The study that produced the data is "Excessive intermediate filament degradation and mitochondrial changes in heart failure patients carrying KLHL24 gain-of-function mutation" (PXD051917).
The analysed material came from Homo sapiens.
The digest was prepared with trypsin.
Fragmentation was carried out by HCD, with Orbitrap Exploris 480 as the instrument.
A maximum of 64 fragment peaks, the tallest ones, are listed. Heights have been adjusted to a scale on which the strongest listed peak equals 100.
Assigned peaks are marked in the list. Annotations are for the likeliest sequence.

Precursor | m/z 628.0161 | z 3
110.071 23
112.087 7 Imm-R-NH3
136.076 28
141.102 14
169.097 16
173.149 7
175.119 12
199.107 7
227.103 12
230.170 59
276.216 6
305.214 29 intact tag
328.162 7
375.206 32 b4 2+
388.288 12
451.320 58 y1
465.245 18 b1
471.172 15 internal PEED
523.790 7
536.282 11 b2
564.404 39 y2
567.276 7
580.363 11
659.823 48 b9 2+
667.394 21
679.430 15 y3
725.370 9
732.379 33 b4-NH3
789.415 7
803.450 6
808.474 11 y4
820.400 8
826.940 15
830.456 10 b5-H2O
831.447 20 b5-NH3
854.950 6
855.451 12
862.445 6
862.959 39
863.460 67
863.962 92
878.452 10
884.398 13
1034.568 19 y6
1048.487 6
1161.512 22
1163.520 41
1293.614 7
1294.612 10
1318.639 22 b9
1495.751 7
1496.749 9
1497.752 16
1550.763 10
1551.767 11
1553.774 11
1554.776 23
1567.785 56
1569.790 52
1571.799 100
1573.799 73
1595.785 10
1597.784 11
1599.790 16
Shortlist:
1. (+304.21)-C(+57.02)AGRVPEEDLK(+304.21) [99%]
Mods: a TMTpro tag on the N-terminus, carbamidomethylation on C1 and a TMTpro tag on K11 | Intensity explained: 27% | Bond coverage: 8 of 10 | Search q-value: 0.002 | Protein match: T-complex protein 1 subunit eta (CCT7, Q99832) | Protein positions: 310-320 | Species: Homo sapiens | Observed mass: 1881.026 Da | Peptide ends: one end was not made by the enzyme | Residues whose order the peaks leave open: G3-R4, P6-E7